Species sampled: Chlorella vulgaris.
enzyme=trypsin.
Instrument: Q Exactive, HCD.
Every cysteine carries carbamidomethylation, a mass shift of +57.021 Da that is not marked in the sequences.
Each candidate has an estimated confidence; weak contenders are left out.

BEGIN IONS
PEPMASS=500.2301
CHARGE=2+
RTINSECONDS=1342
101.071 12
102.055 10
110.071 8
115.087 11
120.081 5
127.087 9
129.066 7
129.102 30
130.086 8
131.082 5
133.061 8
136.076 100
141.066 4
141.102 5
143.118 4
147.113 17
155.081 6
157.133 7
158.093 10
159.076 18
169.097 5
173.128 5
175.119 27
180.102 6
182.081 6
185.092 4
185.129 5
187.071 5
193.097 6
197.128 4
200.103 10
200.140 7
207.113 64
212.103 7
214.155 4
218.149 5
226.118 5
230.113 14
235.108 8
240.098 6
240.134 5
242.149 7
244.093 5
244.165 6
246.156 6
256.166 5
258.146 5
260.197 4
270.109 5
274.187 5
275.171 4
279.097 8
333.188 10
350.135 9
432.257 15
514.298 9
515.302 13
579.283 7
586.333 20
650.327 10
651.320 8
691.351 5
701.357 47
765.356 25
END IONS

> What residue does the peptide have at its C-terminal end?
The residue is arginine (R).

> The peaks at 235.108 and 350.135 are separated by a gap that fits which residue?
For a gap of 115.027, the match is aspartate (D), with residue mass 115.027.

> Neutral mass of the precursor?
Neutral mass: 998.446 Da; formula: (m/z − 1.00728) × 2.

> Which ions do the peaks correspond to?
y1 (175.119); y2 (246.156); y3 (333.188); y4 (432.257); y6 (650.327); y7 (765.356); b2 (235.108); b3 (350.135); y1-NH3 (158.093); y6-CH4SO (586.333); y7-CH4SO (701.357); a2 (207.113); int. VSA-H2O (240.134); int. VSA (258.146); imm. Y (136.076)

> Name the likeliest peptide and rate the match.
AYDAM[Oxidation]VSAR
ID confidence: 99%
Not ruled out: nothing close

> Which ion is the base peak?
The peak at m/z 136.076 belongs to imm. Y, i.e. the immonium ion of tyrosine.

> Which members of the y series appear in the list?
y1, y2, y3, y4, y6 and y7.

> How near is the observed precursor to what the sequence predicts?
-3.5 ppm, based on a calculated m/z of 500.2318.

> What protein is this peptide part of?
Uncharacterized protein (D9Q98_006178, A0A9D4TX56), residues 146 to 154.